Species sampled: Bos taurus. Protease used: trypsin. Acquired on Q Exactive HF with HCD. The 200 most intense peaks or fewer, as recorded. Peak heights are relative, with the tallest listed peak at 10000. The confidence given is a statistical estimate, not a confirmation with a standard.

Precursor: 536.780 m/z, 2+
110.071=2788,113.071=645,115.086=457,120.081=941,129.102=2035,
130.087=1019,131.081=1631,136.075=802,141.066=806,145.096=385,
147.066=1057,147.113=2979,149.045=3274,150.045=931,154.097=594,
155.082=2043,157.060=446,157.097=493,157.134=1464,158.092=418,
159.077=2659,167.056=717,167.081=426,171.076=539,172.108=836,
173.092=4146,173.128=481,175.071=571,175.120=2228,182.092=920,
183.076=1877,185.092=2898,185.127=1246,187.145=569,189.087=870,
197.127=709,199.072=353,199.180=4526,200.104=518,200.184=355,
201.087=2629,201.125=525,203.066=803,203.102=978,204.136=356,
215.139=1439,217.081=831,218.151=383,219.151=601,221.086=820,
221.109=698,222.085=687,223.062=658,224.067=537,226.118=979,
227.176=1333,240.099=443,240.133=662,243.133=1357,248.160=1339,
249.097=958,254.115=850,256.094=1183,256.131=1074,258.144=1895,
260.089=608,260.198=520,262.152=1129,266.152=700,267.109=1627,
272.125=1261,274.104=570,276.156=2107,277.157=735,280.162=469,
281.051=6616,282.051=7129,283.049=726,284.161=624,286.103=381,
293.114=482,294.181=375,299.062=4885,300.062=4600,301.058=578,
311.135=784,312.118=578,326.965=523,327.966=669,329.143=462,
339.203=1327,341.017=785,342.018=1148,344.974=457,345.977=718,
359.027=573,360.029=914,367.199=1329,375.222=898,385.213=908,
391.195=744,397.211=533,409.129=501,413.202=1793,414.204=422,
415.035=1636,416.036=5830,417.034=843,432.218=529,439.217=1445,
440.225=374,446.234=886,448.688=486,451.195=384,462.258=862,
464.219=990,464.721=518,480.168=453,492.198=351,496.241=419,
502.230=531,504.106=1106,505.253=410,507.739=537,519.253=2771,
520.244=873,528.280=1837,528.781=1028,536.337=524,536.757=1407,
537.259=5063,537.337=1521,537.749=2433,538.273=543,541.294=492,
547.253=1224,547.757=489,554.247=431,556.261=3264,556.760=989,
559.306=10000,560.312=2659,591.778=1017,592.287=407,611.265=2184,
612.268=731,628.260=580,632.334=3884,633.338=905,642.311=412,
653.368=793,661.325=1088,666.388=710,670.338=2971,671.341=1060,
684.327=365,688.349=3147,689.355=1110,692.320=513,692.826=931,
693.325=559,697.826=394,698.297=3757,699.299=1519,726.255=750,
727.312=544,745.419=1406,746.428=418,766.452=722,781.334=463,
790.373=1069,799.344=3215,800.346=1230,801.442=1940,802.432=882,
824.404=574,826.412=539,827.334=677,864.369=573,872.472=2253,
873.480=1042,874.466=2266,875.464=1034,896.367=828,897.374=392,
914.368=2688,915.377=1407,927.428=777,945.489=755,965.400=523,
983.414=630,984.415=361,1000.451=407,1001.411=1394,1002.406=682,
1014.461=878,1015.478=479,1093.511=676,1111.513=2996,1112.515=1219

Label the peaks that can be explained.
147.113 y1+ +K | 276.156 y2+ +E | 375.222 y3+ +V | 462.258 y4+ +S | 559.306 y5+ +P | 280.162 y5++ | 688.349 y6+ +E | 801.442 y7+ +L | 872.472 y8+ +A | 201.087 b2+ +EA | 272.125 b3+ +A | 385.213 b4+ +L | 129.102 y1-H2O+ | 130.087 y1-NH3+ | 258.144 y2-H2O+ | 541.294 y5-H2O+ | 670.338 y6-H2O+ | 183.076 b2-H2O+ | 254.115 b3-H2O+ | 367.199 b4-H2O+ | 496.241 b5-H2O+ | 173.092 a2+ | 266.152 int PSV-H2O | 284.161 int PSV | 413.202 int EPSV | 277.157 y2+ M+1 | 414.204 int EPSV M+1 | 560.312 y5+ M+1 | 671.341 y6-H2O+ M+1 | 689.355 y6+ M+1 | 873.480 y8+ M+1

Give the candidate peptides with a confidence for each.
EAALEPSVEK
Conf.: 99%